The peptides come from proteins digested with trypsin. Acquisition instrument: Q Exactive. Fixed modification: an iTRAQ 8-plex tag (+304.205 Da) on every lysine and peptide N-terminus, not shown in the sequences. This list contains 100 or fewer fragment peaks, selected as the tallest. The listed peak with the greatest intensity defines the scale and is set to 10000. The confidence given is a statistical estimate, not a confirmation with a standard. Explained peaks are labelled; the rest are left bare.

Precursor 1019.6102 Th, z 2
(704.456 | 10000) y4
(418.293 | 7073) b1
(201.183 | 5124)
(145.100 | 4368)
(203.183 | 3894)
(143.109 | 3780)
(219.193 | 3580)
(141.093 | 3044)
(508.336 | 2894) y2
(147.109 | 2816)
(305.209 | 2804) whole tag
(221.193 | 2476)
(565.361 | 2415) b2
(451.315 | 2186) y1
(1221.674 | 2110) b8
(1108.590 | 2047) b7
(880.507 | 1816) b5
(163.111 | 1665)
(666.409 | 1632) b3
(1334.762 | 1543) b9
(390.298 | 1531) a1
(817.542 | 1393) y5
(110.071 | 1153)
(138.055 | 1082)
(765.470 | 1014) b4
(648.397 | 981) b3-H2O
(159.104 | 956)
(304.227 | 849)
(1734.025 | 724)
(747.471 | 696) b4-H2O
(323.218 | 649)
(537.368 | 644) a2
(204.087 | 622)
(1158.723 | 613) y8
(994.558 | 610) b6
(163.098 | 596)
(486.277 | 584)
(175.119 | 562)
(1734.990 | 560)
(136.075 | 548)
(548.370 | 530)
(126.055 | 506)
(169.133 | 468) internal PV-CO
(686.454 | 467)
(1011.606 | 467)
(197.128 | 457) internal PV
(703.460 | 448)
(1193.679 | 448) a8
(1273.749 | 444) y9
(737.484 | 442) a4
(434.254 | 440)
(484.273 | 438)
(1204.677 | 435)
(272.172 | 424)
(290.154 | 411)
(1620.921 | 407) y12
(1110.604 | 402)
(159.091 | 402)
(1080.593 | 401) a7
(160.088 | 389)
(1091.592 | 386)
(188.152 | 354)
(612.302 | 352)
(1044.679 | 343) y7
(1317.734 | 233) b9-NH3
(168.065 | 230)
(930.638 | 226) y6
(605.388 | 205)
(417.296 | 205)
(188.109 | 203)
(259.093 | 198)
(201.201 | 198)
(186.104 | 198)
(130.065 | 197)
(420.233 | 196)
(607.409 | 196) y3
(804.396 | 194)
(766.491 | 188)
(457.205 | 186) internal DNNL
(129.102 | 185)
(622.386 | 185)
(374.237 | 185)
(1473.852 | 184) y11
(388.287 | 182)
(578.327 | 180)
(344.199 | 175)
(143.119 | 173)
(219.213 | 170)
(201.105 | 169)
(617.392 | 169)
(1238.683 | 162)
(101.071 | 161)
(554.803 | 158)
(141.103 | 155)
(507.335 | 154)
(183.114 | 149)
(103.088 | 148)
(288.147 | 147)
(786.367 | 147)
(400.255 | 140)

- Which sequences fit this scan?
  IFTVDNNLLPVGK (99%)

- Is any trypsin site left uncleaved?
  It has none.

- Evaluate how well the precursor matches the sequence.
  The error is -1.2 ppm, given a calculated m/z of 1019.6115.

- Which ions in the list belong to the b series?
  b1, b2, b3, b4, b5, b6, b7, b8 and b9.

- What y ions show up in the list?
  y1, y2, y3, y4, y5, y6, y7, y8, y9, y11 and y12.